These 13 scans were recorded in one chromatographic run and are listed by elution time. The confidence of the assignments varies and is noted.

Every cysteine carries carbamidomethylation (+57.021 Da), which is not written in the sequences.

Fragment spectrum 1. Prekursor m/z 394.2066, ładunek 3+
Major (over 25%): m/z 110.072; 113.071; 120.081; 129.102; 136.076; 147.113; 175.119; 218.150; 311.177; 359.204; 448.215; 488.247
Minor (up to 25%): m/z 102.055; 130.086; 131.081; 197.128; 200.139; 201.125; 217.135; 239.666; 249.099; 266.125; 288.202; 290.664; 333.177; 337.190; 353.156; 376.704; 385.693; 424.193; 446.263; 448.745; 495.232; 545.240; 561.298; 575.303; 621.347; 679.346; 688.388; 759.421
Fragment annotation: no ion series assigned
Candidates, best first: unknown

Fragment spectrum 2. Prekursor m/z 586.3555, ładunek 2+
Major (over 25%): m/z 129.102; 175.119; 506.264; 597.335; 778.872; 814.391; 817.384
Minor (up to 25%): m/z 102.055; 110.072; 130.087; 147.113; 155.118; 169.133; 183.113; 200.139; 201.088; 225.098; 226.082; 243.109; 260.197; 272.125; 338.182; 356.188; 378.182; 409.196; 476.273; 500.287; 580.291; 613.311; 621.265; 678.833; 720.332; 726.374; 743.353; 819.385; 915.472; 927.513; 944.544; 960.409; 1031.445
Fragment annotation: 147.113 = y1 +K, 260.197 = y2 +I, 476.273 = y4 +SE, 944.544 = y8, 129.102 = y1-H2O, 130.087 = y1-NH3, 927.513 = y8-NH3, 102.055 = Imm-E
Candidates, best first:
1. VKQQVISEIK [85%]
Precursor mass error: -0.7 ppm
Backbone bonds with an ion: 4 of 9

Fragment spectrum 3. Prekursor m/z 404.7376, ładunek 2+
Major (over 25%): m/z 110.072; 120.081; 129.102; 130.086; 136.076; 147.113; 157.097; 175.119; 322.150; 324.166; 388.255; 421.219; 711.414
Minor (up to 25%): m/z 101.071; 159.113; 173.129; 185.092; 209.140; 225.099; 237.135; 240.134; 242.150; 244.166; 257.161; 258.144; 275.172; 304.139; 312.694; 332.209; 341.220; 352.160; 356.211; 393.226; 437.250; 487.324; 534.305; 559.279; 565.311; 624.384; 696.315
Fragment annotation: no ion series assigned
Candidates, best first: none found

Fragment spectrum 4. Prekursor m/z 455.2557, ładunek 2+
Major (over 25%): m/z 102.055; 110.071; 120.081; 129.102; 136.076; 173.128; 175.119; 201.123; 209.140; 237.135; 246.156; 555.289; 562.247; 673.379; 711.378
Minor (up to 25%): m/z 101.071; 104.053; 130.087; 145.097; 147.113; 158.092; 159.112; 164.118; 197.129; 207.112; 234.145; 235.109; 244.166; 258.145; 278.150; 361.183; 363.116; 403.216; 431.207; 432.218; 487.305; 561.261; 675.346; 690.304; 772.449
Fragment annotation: 175.119 = y1 +R, 246.156 = y2 +A, 487.305 = y4 +LQ, 673.379 = y5 +W, 772.449 = y6 +V, 237.135 = b2 +HV, 158.092 = y1-NH3, 209.140 = a2, 101.071 = Imm-Q, 110.071 = Imm-H
Candidates, best first:
1. HVWLQAR [80%]

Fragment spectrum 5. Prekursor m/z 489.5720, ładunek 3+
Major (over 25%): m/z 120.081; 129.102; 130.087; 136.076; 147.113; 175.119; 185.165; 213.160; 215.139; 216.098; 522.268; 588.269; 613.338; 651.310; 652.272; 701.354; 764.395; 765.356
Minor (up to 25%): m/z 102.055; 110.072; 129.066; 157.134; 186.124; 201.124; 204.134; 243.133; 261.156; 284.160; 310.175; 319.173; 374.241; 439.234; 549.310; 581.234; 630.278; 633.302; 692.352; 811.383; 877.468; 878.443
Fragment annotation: 147.113 = y1 +K, 310.175 = y2 +Y, 284.160 = y4 2+ +KE, 811.383 = y6 +DE, 243.133 = b2 +LE, 129.102 = y1-H2O, 130.087 = y1-NH3, 215.139 = a2, 102.055 = Imm-E, 136.076 = Imm-Y
Candidates, best first:
1. LEEGNLDEKEYK [90%]
Precursor mass error: +0.4 ppm
Backbone bonds with an ion: 5 of 11
Probably co-isolated: VLIAM[+15.9949]DGSR/2 at m/z 489.26, with 175.119 = y1, 213.160 = b2, 319.173 = y3, 581.234 = y5, 652.272 = y6, 765.356 = y7, 878.443 = y8

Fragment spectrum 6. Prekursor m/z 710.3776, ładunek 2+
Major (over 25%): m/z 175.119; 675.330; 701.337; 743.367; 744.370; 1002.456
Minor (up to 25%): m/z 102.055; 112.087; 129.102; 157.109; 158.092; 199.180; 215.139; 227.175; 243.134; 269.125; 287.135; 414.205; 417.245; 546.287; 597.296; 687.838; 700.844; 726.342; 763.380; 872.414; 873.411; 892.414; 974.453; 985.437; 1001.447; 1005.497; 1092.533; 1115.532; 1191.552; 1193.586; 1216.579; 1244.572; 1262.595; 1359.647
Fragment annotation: 763.380 = y6, 892.414 = y7 +E, 1005.497 = y8 +I, 1092.533 = y9 +S, 1193.586 = y10 +T, 597.296 = y10 2+, 227.175 = b2 +IL, 129.102 = y1-H2O, 199.180 = a2, 102.055 = Imm-E
Candidates, best first:
1. ILTSIETKEEEK [80%]
Probably co-isolated: RAGELTDEEIER/2 at m/z 709.35, with 175.119 = y1, 414.205 = b4, 417.245 = y3, 546.287 = y4, 675.330 = y5, 743.367 = b7, 1001.447 = b9

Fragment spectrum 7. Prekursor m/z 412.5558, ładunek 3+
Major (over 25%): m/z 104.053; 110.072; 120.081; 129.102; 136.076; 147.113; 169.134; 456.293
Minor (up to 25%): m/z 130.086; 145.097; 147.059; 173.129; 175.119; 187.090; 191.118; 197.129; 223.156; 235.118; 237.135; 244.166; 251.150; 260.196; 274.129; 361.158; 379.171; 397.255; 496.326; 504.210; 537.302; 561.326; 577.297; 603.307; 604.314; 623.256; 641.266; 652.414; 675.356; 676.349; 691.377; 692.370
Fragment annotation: 147.113 = y1 +K, 235.118 = b2 +HP, 379.171 = b4 +GS, 641.266 = b6 +FD, 129.102 = y1-H2O, 130.086 = y1-NH3, 274.129 = b3-H2O, 361.158 = b4-H2O, 623.256 = b6-H2O, 504.210 = int. PGSFD, 110.072 = Imm-H, 120.081 = Imm-F
Candidates, best first:
1. HPGSFDIVHVK [80%]

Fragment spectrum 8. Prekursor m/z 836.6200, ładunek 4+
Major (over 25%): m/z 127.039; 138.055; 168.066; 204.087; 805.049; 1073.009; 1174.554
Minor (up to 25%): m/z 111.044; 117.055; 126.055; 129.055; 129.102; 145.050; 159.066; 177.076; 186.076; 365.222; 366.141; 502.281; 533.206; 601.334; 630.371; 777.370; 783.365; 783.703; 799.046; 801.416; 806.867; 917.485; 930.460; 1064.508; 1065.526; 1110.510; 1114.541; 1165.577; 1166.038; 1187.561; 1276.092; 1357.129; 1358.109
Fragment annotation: no ion series assigned
Candidates, best first: none found

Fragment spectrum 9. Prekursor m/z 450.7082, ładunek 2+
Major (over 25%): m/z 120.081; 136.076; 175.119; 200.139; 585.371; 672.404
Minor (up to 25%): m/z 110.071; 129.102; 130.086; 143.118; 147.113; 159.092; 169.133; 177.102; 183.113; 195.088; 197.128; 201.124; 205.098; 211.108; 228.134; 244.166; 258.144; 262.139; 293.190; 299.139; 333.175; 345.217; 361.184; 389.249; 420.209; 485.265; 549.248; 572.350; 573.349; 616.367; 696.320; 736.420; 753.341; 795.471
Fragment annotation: 147.113 = y1 +K, 333.175 = y3 +DA, 549.248 = y5 +SE, 696.320 = y6 +F, 753.341 = y7 +G, 205.098 = b2 +FG, 129.102 = y1-H2O, 130.086 = y1-NH3, 200.139 = y2-H2O, 201.124 = y2-NH3, 177.102 = a2, 120.081 = Imm-F
Candidates, best first:
1. FGFSEDAK [85%]
Precursor mass error: -0.7 ppm
Backbone bonds with an ion: 5 of 7

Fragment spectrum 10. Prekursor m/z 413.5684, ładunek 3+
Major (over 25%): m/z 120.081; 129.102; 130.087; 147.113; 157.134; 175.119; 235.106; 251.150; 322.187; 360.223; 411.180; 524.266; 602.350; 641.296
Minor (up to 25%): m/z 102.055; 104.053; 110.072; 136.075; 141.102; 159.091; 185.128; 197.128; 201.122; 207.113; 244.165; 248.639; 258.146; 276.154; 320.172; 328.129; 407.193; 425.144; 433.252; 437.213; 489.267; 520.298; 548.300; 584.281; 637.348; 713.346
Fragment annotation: 147.113 = y1 +K, 360.223 = y4 +GGV, 489.267 = y5 +E, 602.350 = y6 +L, 251.150 = b2 +IH, 411.180 = b3 +C, 524.266 = b4 +I, 637.348 = b5 +I, 129.102 = y1-H2O, 130.087 = y1-NH3, 102.055 = Imm-E, 110.072 = Imm-H
Candidates, best first:
1. IHCIILEGGVK [99%]
Precursor mass error: -1.5 ppm
Backbone bonds with an ion: 7 of 10

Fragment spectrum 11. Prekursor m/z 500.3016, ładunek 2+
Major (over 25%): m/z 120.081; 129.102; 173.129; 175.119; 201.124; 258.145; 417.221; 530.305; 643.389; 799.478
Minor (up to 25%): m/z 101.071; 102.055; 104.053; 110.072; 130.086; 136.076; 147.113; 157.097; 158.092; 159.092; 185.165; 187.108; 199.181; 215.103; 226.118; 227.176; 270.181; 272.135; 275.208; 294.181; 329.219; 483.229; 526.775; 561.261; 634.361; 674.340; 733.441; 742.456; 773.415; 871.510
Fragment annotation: 175.119 = y1 +R, 417.221 = y4 +GAN, 530.305 = y5 +L, 643.389 = y6 +L, 742.456 = y7 +V, 799.478 = y8 +G, 201.124 = b2 +TV, 258.145 = b3 +G, 158.092 = y1-NH3, 272.135 = y2-NH3, 173.129 = a2, 129.102 = int. VG-CO, 157.097 = int. VG, 199.181 = int. LL-CO, 227.176 = int. LL, 270.181 = int. GVL
Candidates, best first:
1. TVGVLLGANR [98%]
Precursor mass error: +1.4 ppm
Backbone bonds with an ion: 6 of 9

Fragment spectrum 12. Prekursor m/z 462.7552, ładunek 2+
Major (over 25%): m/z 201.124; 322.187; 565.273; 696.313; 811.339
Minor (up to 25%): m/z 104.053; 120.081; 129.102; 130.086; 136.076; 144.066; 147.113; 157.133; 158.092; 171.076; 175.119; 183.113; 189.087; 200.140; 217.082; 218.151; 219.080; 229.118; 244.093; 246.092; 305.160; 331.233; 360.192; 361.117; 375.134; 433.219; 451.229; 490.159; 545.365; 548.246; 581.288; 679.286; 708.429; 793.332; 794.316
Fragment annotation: 147.113 = y1 +K, 218.151 = y2 +A, 331.233 = y3 +L, 545.365 = y5 +TL, 708.429 = y6 +Y, 217.082 = b2 +DT, 129.102 = y1-H2O, 130.086 = y1-NH3, 200.140 = y2-H2O, 201.124 = y2-NH3, 189.087 = a2, 136.076 = Imm-Y
Candidates, best first:
1. DTYTLLAK [85%]
Precursor mass error: -0.6 ppm
Backbone bonds with an ion: 5 of 7

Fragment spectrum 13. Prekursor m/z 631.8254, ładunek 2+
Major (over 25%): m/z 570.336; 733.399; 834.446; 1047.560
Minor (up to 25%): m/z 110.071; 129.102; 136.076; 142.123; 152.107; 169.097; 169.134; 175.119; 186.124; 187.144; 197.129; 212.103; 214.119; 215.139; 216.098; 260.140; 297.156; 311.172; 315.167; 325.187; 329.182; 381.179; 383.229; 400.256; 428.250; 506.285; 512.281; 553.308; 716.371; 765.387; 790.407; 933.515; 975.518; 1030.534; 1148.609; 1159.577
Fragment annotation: no ion series assigned
Candidates, best first: no reliable match

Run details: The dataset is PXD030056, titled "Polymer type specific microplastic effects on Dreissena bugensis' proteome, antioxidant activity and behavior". organism=Dreissena rostriformis bugensis. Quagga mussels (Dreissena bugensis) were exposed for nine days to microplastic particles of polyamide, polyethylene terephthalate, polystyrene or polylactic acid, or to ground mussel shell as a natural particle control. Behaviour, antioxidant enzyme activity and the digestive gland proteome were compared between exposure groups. Proteolytic enzyme: trypsin. The instrument used was Q Exactive HF-X.